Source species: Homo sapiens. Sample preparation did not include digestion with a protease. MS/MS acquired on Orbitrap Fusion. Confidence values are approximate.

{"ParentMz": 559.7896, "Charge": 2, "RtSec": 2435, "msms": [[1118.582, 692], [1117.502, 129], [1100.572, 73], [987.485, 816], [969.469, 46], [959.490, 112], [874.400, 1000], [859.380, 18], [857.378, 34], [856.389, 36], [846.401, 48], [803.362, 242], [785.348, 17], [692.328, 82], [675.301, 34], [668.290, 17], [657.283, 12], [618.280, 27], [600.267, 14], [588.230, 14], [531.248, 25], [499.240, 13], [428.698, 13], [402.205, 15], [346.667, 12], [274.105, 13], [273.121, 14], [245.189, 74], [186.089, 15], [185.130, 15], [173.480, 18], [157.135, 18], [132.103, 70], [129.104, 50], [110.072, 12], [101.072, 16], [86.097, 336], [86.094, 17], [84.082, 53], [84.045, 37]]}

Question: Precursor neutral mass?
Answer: The expression (m/z − 1.00728) × 2 evaluates to 1117.565 Da.

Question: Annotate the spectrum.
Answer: 132.103 = y1; 245.189 = y2; 402.205 = b4; 531.248 = b5; 618.280 = b6; 675.301 = b7; 803.362 = b8; 874.400 = b9; 987.485 = b10; 600.267 = b6-H2O; 785.348 = b8-H2O; 856.389 = b9-H2O; 857.378 = b9-NH3; 428.698 = b9-H2O++; 969.469 = b10-H2O; 846.401 = a9; 959.490 = a10; 1118.582 = precursor; 157.135 = int AL-CO; 185.130 = int AL; 186.089 = int GQ; 273.121 = int SGQ; 274.105 = int SAD; 84.045 = imm(E-H2O); 84.082 = imm(K-NH3); 86.097 = imm(L/I); 101.072 = imm(Q)

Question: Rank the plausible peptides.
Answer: KSADESGQALL
Estimated probability: 99%
Close rivals: none in contention

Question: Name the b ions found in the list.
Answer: b4, b5, b6, b7, b8, b9 and b10.

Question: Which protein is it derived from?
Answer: Spectrin alpha chain, non-erythrocytic 1 (SPTAN1, Q13813), residues 418 to 428.